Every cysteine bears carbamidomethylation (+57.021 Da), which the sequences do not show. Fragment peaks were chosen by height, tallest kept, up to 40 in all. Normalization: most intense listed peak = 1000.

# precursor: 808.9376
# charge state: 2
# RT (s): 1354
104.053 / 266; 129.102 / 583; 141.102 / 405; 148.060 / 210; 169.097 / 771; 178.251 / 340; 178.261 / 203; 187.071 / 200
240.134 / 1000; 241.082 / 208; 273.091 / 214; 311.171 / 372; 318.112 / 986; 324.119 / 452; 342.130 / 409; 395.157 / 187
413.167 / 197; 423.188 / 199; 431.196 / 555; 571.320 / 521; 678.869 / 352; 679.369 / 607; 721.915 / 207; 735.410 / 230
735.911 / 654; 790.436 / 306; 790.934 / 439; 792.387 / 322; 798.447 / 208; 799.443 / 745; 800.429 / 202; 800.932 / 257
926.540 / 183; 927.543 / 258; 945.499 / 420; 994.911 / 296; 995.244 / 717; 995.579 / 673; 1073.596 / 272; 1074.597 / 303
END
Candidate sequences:
1. DAMLLKGKGDKAQIE: very strong
Formula: C69H121N19O23S | Source protein: 60 kDa heat shock protein, mitochondrial (HSPD1, P10809) | Location: 354-368 | Species: Homo sapiens | Termini: one end was not made by the enzyme | Order not shown by the fragments: D1-A2, G7-Q13
Fragment matches:
- 104.053: immonium M
- 148.060: y1
- 187.071: b2
- 318.112: b3
- 431.196: b4
- 678.869: b13++
- 735.410: b14++
- 800.429: prec-NH3++
- 800.932: prec-NH3++ 13C
- 945.499: y9
- 1073.596: y10
- 1074.597: y10 13C

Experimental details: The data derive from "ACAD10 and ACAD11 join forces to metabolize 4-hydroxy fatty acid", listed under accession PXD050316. Taxonomy: Homo sapiens. HA/SBP-tagged ACAD10 affinity-purified from HepG2 lysate with anti-HA or streptavidin beads; S-Trap digestion with trypsin/LysC; nano-LC reversed-phase C18 gradient; Orbitrap Fusion Lumos DDA with HCD, Orbitrap MS1/MS2; Proteome Discoverer Sequest search. Sample conditions: material: cell lysate affinity pull-down; extract: anti-HA pull-down. Instrument and fragmentation method: Orbitrap Fusion Lumos, HCD.